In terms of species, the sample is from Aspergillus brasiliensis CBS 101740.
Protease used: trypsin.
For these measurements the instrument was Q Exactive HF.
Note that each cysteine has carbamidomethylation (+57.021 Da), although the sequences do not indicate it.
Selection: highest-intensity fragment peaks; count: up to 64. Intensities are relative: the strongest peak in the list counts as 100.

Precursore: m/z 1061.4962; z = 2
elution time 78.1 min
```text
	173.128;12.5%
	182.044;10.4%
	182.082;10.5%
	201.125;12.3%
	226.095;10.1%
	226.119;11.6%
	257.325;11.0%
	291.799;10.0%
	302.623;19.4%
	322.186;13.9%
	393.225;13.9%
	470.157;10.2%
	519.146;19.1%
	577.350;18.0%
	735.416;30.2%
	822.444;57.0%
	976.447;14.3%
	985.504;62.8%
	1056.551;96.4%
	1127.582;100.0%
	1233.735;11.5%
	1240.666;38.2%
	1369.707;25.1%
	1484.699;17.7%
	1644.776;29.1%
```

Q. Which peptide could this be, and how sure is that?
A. SLYNCDELAAYSGTALAFR (very strong)

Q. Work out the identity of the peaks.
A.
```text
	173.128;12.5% a2
	182.044;10.4% n/a
	182.082;10.5% n/a
	201.125;12.3% b2
	226.095;10.1% n/a
	226.119;11.6% n/a
	257.325;11.0% n/a
	291.799;10.0% n/a
	302.623;19.4% n/a
	322.186;13.9% y2
	393.225;13.9% y3
	470.157;10.2% n/a
	519.146;19.1% n/a
	577.350;18.0% y5
	735.416;30.2% y7
	822.444;57.0% y8
	976.447;14.3% n/a
	985.504;62.8% y9
	1056.551;96.4% y10
	1127.582;100.0% y11
	1233.735;11.5% n/a
	1240.666;38.2% y12
	1369.707;25.1% y13
	1484.699;17.7% n/a
	1644.776;29.1% y15
```

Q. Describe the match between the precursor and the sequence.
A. The m/z should be 1061.4991 in theory, so the error is -2.8 ppm.

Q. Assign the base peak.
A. The ion y11 gives the peak at m/z 1127.582; it corresponds to the last 11 residues (AAYSGTALAFR), charge 1+.